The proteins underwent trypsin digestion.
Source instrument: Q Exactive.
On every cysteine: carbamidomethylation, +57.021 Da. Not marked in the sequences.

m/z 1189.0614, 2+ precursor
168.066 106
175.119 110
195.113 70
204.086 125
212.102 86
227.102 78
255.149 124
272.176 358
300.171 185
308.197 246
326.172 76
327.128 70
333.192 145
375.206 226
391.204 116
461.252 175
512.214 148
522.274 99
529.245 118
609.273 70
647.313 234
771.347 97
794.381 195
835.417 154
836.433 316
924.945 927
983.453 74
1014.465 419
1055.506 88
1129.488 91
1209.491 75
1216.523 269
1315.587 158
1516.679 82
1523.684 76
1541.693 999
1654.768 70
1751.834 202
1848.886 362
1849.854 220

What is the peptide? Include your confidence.
1. WLNDPPLPEVSDGYFGEGAWK [99%]

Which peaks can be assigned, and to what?
195.113 int. PP, 227.102 int. PE, 272.176 a2+, 300.171 b2+, 308.197 int. PPL, 326.172 int. PEV, 327.128 int. NDP, 333.192 y2+, 461.252 y4+, 512.214 b4-NH3+, 529.245 b4+, 609.273 b5-NH3+, 647.313 y6+, 771.347 y14++, 794.381 y7+, 836.433 b7+, 924.945 y17++, 1014.465 y9+, 1129.488 y10+, 1216.523 y11+, 1315.587 y12+, 1523.684 y14-H2O+, 1541.693 y14+, 1654.768 y15+, 1751.834 y16+, 1848.886 y17+

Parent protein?
Prostaglandin E synthase 2 (M513_11777, A0A085LQW6), residues 394 to 414; it is shared, with other genes numbering 1.

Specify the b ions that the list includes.
b2, b4 and b7.

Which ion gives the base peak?
m/z: 1541.693 | Ion: y14+ | Description: the last 14 residues (PEVSDGYFGEGAWK), charge 1+